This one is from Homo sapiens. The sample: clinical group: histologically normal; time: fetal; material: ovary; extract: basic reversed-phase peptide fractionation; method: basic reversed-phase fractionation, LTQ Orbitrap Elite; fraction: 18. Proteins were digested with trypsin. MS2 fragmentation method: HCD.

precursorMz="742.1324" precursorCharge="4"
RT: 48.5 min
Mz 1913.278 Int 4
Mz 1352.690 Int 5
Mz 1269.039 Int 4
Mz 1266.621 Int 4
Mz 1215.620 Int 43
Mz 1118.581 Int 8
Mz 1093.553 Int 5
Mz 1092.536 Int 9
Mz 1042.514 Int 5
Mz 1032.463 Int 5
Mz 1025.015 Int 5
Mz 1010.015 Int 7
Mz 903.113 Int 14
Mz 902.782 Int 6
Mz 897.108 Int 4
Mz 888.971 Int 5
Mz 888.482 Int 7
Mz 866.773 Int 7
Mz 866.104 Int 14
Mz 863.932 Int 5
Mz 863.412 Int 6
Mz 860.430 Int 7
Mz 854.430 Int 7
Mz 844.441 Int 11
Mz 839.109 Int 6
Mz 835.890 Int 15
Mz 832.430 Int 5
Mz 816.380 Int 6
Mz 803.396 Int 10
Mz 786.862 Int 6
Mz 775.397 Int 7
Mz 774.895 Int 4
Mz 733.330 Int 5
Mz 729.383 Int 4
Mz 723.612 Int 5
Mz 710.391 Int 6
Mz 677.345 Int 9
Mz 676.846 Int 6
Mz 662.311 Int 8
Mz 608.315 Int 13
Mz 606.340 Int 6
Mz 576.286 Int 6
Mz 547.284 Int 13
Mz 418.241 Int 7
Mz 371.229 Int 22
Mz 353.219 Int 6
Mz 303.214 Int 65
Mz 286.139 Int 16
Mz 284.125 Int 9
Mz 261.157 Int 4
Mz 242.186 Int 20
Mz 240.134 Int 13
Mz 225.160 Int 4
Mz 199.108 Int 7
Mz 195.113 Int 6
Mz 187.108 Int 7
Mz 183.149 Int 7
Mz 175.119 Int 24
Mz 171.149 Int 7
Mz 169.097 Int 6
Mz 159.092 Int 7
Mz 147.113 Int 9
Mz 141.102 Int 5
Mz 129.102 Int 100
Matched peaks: 175.119 is y1, 303.214 is y2, 418.241 is y3, 547.284 is y4, 662.311 is y5, 775.397 is y6, 888.482 is y7, 1118.581 is y9, 1215.620 is y10, 608.315 is y10(2+), 1352.690 is y11, 676.846 is y11(2+), 863.932 is y14(2+), 576.286 is y14(3+), 1092.536 is y18(2+), 242.186 is b2, 371.229 is b3, 225.160 is b2-NH3, 353.219 is b3-H2O, 199.108 is int PT, 284.125 is int EPG, 159.092 is immonium W, 677.345 is y11(2+) 13C
First choice: LKEPGEKTGWLINM[+15.9949]HPTEILDEDKR
Estimated probability: 99%
Competing matches: none in contention
Modified residues: oxidation on M14
Theoretical neutral mass: 2964.5015 Da
Precursor mass error: -0.3 ppm
Protein: DNA polymerase epsilon catalytic subunit A (POLE, Q07864)
Taxon: Homo sapiens